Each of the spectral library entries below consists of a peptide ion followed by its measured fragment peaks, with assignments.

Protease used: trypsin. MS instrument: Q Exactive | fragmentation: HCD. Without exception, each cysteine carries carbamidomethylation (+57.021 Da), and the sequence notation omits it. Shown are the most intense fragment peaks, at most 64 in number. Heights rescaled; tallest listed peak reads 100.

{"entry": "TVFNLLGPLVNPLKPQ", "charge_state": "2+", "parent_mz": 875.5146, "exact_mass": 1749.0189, "mz": [129.102,147.076,173.128,183.149,201.123,211.144,212.103,227.102,228.134,244.129,262.118,325.186,339.239,341.216,348.191,361.187,372.224,375.202,410.239,424.255,443.267,444.222,453.281,458.238,462.234,481.276,523.322,530.297,540.281,547.323,557.307,558.293,571.324,575.318,582.361,594.362,625.372,634.394,643.382,653.367,670.392,671.379,674.389,688.403,691.414,696.403,710.389,727.414,728.397,745.425,762.486,795.473,819.507,932.592,955.563,1005.608,1037.606,1054.629,1062.629,1151.647,1168.673,1175.714,1288.794,1402.849], "intensity": [20,13,16,4,20,6,4,5,6,100,20,10,26,5,6,5,16,16,4,10,4,4,19,5,14,8,4,7,7,8,16,12,4,30,32,5,4,4,6,7,11,10,5,10,10,20,5,5,9,7,22,5,27,10,4,41,4,6,81,4,5,36,5,5], "assignment": ["","y1","a2","internal PL-CO","b2","internal PL","internal NP","y2-NH3","internal NL","y2","internal FN","internal NPL","internal PLK","internal NLL","b3","internal VFN","y3","internal FNL","","internal PLVN","","b4-H2O","internal NPLK","","b4","","","","","a5","b5-H2O","b5-NH3","","b5","y5","","","internal PLVNPL","","","b6-H2O","b6-NH3","","b6","","y6","","b7-H2O","b7-NH3","b7","","y7","","","b9","y9","b10-NH3","b10","y10","b11-NH3","b11","y11","y12","y13"]}
Probability correct: 99%

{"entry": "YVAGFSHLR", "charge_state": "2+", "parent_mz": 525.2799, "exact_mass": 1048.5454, "mz": [74.061,84.045,86.097,87.486,87.492,96.771,96.777,101.071,104.053,110.071,120.081,129.066,129.102,131.082,136.065,136.076,143.118,147.113,169.061,171.113,173.092,175.118,177.102,185.166,186.087,186.124,189.087,201.123,205.097,228.134,229.117,235.109,235.144,243.108,262.118,263.138,276.134,288.203,334.174,337.192,354.141,358.694,389.249,394.213,425.260,432.210,443.747,512.292,516.758,548.319,592.228,613.313,631.372,659.361,673.362,679.351,716.383,743.412,749.394,770.394,771.385,787.420,789.412,886.485], "intensity": [2,2,17,2,4,2,9,2,4,1,18,1,8,1,1,73,4,2,2,2,2,14,2,1,2,1,2,2,2,2,1,1,100,1,1,27,1,2,2,2,4,5,2,15,2,1,6,9,1,13,1,4,1,7,2,2,24,2,1,5,1,98,7,5], "assignment": ["","","immonium L/I","","","","","internal AG-CO","","immonium H","immonium F","internal AG","","","","immonium Y","internal VA-CO","","","internal VA","","y1","internal GF-CO","","","","","","internal GF","internal VAG","","internal FS","a2","","","b2","internal AGF","y2","b3","","","y6++","","y7++","y3","","y8++","y4","","","","","","y5","","","y6","","","y7-NH3","","y7","","y8"]}
Probability correct: 99%

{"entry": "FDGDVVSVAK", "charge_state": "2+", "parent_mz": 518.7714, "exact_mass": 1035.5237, "mz": [72.082,74.061,84.045,84.081,86.097,88.040,96.774,101.071,102.055,104.053,110.072,120.081,129.066,129.102,130.087,136.076,143.118,147.113,157.097,157.133,159.078,159.092,169.133,171.112,173.129,175.119,185.128,187.108,191.117,192.102,197.128,200.138,201.123,215.139,217.097,217.136,218.150,228.134,229.118,235.107,237.123,240.134,258.144,263.102,273.134,286.139,288.202,301.130,317.217,404.251,417.139,435.151,440.212,444.221,503.319,602.385,636.336,707.382,750.377,774.434,789.418,791.417,807.364,889.461], "intensity": [26,5,5,8,74,4,7,5,5,4,4,100,4,15,4,23,12,8,3,5,6,6,8,8,6,15,3,4,5,4,4,4,12,3,13,4,6,4,7,22,4,3,6,18,5,6,4,6,3,9,3,3,3,3,8,11,20,10,7,23,4,4,5,14], "assignment": ["immonium V","","","immonium K-NH3","","immonium D","","","","","","immonium F","","y1-H2O","y1-NH3","","internal VA-CO","y1","","","","","","internal VA","","","","internal VS","","","","y2-H2O","y2-NH3","","","","y2","","","a2","","internal SVA-H2O","internal SVA","b2","","","","","y3","y4","b4-H2O","b4","","","y5","y6","","","","y8","","","","y9"]}
Probability correct: 99%

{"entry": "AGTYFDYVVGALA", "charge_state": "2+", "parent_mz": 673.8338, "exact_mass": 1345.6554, "mz": [96.775,101.071,120.081,129.066,136.076,148.060,157.097,157.133,184.108,185.128,187.144,197.128,203.121,203.139,212.103,228.134,230.113,242.150,256.165,295.128,313.223,327.202,331.198,341.217,347.171,365.180,375.165,378.165,393.175,401.203,426.164,430.266,461.247,499.732,508.740,522.234,525.233,528.245,529.333,540.242,605.292,637.259,655.268,709.315,752.354,783.328,800.323,818.334,828.354,844.357,846.367,872.382,899.389,917.403,927.413,956.412,998.451,1016.467,1027.448,1045.468,1055.483,1073.493,1126.523,1144.532], "intensity": [8,5,17,5,23,5,10,10,5,11,6,6,7,100,6,21,13,23,5,9,11,6,8,17,10,6,8,9,5,4,12,11,6,7,6,4,6,9,4,5,7,11,7,6,5,5,16,16,4,4,5,6,36,28,5,5,5,5,10,8,19,19,16,10], "assignment": ["","a2","immonium F","b2","immonium Y","","internal VG","","","y2-H2O","","","","y2","b3-H2O","internal VGA","b3","internal GAL","y3-H2O","","","internal VVGA","y4","internal VGAL","","a4","b4-H2O","internal DYV","b4","","internal YFD","y5","","","","b5-H2O","internal FDYV","","y6","b5","","b6-H2O","b6","","","","b7-H2O","b7","","","","","b8-H2O","b8","","","b9-H2O","b9","","","b10-H2O","b10","b11-H2O","b11"]}
Probability correct: 99%